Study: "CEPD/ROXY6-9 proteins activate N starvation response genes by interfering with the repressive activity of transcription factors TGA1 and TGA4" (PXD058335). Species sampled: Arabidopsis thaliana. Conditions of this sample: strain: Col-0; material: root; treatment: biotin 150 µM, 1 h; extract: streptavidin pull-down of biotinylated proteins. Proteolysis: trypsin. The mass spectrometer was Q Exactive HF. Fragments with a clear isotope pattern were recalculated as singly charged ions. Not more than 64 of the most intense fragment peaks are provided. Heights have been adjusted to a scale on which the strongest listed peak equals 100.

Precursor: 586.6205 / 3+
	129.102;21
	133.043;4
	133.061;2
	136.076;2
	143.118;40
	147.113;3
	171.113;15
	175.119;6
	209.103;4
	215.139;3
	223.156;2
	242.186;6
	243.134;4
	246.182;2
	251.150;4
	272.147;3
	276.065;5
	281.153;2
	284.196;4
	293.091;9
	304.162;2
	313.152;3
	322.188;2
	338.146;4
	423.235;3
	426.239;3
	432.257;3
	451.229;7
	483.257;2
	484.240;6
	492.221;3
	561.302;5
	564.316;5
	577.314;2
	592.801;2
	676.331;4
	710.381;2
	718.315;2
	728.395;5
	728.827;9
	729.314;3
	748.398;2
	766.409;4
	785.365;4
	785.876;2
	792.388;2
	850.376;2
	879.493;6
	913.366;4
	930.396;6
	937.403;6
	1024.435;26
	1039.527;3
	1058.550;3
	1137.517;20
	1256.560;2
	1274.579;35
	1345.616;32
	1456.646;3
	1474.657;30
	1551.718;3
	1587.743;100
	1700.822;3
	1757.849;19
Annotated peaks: {"y1 +R": 175.119, "y2 +E": 304.162, "y3 +K": 432.257, "y4 +E": 561.302, "y4(2+)": 281.153, "y5 +D": 676.331, "y6 +C(+71.04)": 850.376, "y7 +S": 937.403, "y8 +S": 1024.435, "y9 +L": 1137.517, "y10 +H": 1274.579, "y11 +A": 1345.616, "y12 +E": 1474.657, "y12(3+)": 492.221, "y13 +L": 1587.743, "y14 +I": 1700.822, "b2 +GI": 171.113, "b3 +L": 284.196, "y4-18(2+)": 272.147, "y10-18": 1256.560, "y12-18": 1456.646, "y12-18(2+)": 728.827, "y12-17(2+)": 729.314, "y13-18(2+)": 785.365, "a2": 143.118, "p": 1757.849, "internal AH": 209.103, "internal LE-28": 215.139, "internal HL-28": 223.156, "internal LE": 243.134, "internal HL": 251.150, "internal AHL": 322.188, "internal EAH": 338.146, "internal LEAH": 451.229}
Possible peptides:
1) GILEAHLSSC(+71.04)DEKER [very likely, 90%]
Mods: propionamide on C10 | Theoretical neutral mass: 1756.8414 Da | Precursor mass error: -1.0 ppm | Intensity explained: 77% | Bond coverage: 14 of 14 | Neutral mass: 1756.840 Da | Order taken from the database: none